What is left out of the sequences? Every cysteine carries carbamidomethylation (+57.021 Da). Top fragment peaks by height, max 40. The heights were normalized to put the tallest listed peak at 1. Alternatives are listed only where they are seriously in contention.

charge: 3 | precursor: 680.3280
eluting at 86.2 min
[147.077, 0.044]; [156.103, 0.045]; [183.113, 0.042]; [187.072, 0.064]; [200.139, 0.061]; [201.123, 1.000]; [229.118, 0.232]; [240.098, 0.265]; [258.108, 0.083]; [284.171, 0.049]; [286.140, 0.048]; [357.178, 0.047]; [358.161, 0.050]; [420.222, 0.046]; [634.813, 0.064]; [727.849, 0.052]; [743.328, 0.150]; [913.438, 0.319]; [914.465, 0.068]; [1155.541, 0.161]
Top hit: DIEQVGEINQGLDNTEHK (fairly confident)
Formula: C84H135N25O34
Precursor mass error: +0.9 ppm
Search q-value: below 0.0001
Species: Caenorhabditis elegans
Neutral mass: 2037.962 Da
Fragment assignments: a2+ (201.123) | y8+ (913.438) | internal EQ-H2O (240.098) | b2+ (229.118) | y10+ (1155.541) | y6+ (743.328) | internal EQ (258.108) | internal GE (187.072) | y11++ (634.813) | y13++ (727.849) | b3+ (358.161) | y2+ (284.171) | internal VGE (286.140) | internal EQV (357.178)

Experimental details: The material is from Caenorhabditis elegans. Sample conditions: material: whole animals, neuronal proteins labelled by TurboID; genotype: pan-neuronal pkc-1(A160E) gain of function; pan-neuronal TurboID; time: young adult; extract: streptavidin-enriched proteins, total peptides. Digestion: trypsin. MS instrument: Q Exactive HF | fragmentation: HCD.